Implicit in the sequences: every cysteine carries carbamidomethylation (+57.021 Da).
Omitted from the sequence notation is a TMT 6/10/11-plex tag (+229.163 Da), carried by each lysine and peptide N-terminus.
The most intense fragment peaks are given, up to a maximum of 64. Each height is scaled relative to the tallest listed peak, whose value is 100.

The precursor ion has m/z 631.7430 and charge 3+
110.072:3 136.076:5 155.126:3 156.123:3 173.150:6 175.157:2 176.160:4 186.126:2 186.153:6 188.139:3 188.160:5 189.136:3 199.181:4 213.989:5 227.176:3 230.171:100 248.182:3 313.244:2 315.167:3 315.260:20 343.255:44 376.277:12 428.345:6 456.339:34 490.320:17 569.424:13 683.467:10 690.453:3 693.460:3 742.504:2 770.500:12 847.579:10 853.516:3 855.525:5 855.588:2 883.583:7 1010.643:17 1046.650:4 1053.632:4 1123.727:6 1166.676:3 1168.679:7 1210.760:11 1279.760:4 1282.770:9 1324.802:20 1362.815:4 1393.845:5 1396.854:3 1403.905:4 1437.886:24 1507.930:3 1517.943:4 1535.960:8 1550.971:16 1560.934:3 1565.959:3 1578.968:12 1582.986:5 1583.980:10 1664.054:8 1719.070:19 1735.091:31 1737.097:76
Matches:
1. LIINSLYKNK [0.99]
Modifications: only the fixed ones | Formula: C80[13C]12H156N17[15N]3O21 | Intensity explained: 60% | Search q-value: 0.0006 | Organism: Homo sapiens | Order not fixed by the main ion series: none
Peak assignments: 136.076 = immonium Y | 199.181 = II-CO internal | 227.176 = II internal | 230.171 = tag ion | 315.167 = INS internal | 315.260 = a1 | 343.255 = b1 | 376.277 = y1 | 428.345 = a2 | 456.339 = b2 | 490.320 = y2 | 569.424 = b3 | 683.467 = b4 | 742.504 = a5 | 770.500 = b5 | 847.579 = y3 | 855.588 = a6 | 883.583 = b6 | 1010.643 = y4 | 1046.650 = b7 | 1123.727 = y5 | 1210.760 = y6 | 1324.802 = y7 | 1403.905 = b8 | 1437.886 = y8 | 1517.943 = b9 | 1550.971 = y9

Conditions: The analysed material came from Homo sapiens. Sample details: strain: iPSC line with NKX2-1 GFP and SFTPC tdTomato reporters; material: iPSC-derived alveolar epithelial type 2 cells; genotype: doxycycline-inducible KRAS G12D in AAVS1; extract: whole proteome; tmt mix: doxycycline vs vehicle. Proteolysis was carried out with trypsin. Data were collected on Q Exactive HF-X. Peaks come from MaxQuant's processed lists, in which most multiply charged fragments are given as 1+.